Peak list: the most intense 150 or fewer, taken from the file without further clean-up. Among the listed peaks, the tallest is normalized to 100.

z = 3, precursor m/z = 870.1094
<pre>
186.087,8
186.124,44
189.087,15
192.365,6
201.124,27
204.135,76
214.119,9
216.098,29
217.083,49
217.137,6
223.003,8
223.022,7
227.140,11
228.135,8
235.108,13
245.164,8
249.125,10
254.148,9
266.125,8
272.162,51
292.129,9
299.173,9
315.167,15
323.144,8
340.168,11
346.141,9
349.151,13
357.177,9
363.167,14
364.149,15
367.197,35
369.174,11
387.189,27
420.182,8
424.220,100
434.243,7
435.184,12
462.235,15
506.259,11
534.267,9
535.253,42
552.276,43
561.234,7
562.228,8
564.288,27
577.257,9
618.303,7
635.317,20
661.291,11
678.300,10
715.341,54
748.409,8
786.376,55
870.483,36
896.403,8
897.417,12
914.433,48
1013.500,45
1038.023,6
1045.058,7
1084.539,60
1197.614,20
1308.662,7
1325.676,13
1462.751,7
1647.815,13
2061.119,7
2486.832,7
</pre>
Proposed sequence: AVTDFTNVIGQHQLAVQAYQGYGK
Probability: 99%
Modified residues: none; Calculated monoisotopic mass: 2607.3082 Da; Bonds covered: 16 of 23; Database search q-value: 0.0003; Taxon: Sordaria macrospora; Measured neutral mass: 2607.306 Da
Fragment ions: 186.087: internal GQ, 186.124: y2-H2O, 189.087: internal TD-CO, 201.124: internal VT, 204.135: y2, 214.119: internal NV, 216.098: internal TN, 217.083: internal TD, 228.135: internal VQ, 235.108: internal AY, 249.125: internal FT, 254.148: b3-H2O, 266.125: internal QH, 272.162: b3, 292.129: internal YQ, 299.173: internal IGQ, 315.167: internal TNV, 323.144: internal GQH, 346.141: internal TDF-H2O, 349.151: internal YQG, 363.167: internal FTN, 364.149: internal TDF, 367.197: y3, 369.174: b4-H2O, 387.189: b4, 424.220: y4, 462.235: internal FTNV, 534.267: y10-NH3 2+, 535.253: y5-NH3, 552.276: y5, 715.341: y6, 786.376: y7, 897.417: y8-NH3, 914.433: y8, 1013.500: y9, 1038.023: y19 2+, 1084.539: y10, 1197.614: y11, 1308.662: y12-NH3, 1325.676: y12, 1462.751: y13, 1647.815: y15

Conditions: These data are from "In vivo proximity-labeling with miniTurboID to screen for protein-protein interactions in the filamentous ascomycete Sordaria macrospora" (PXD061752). The biological source of the sample is Sordaria macrospora. The sample: material: mycelium, biotin affinity-enriched proteins; medium: Biomalt maize medium. Proteins were proteolysed with trypsin. For these measurements the instrument was Q Exactive HF. The software merged each recognised isotope cluster into one peak at charge 1.